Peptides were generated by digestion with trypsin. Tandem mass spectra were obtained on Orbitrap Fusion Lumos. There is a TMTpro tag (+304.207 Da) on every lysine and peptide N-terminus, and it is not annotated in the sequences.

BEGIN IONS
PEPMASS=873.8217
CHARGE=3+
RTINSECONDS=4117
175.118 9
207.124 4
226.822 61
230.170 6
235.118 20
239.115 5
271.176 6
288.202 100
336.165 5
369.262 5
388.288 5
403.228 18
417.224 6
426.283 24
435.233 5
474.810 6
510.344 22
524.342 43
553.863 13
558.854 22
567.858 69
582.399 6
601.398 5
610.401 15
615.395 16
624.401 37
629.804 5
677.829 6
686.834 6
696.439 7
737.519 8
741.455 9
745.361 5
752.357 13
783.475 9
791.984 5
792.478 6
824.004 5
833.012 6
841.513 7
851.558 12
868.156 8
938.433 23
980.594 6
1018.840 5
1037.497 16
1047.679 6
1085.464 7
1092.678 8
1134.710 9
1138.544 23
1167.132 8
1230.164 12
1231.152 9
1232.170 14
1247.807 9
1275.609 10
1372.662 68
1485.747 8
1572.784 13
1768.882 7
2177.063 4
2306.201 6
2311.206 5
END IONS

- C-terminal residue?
  R = arginine.

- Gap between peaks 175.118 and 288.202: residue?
  They sit 113.084 apart, and that matches leucine or isoleucine (L/I) (residue mass 113.084).

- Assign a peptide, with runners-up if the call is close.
  1. KNPVSIPHTVWYADDIR (confident)

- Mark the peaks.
  175.118 is y1 | 207.124 is internal PH-CO | 235.118 is internal PH | 239.115 is internal HT | 271.176 is y2-NH3 | 288.202 is y2 | 336.165 is internal PHT | 369.262 is b1^2 | 403.228 is y3 | 426.283 is b2^2 | 435.233 is internal SIPH | 474.810 is b3^2 | 524.342 is b4^2 | 558.854 is b5-H2O^2 | 567.858 is b5^2 | 615.395 is b6-H2O^2 | 624.401 is b6^2 | 677.829 is y11-H2O^2 | 686.834 is y11^2 | 737.519 is b1 | 741.455 is b8^2 | 752.357 is y6 | 791.984 is b9^2 | 792.478 is b9^2 isotope | 841.513 is b10^2 | 851.558 is b2 | 938.433 is y7 | 1037.497 is y8 | 1047.679 is b4 | 1134.710 is b5 | 1138.544 is y9 | 1275.609 is y10 | 1372.662 is y11 | 1485.747 is y12 | 1572.784 is y13 | 1768.882 is y15

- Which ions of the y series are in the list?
  y1, y2, y3, y6, y7, y8, y9, y10, y11, y12, y13 and y15.

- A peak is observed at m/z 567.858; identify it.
  Peak at m/z 567.858, assigned b5^2: the first 5 residues (KNPVS), charge 2+.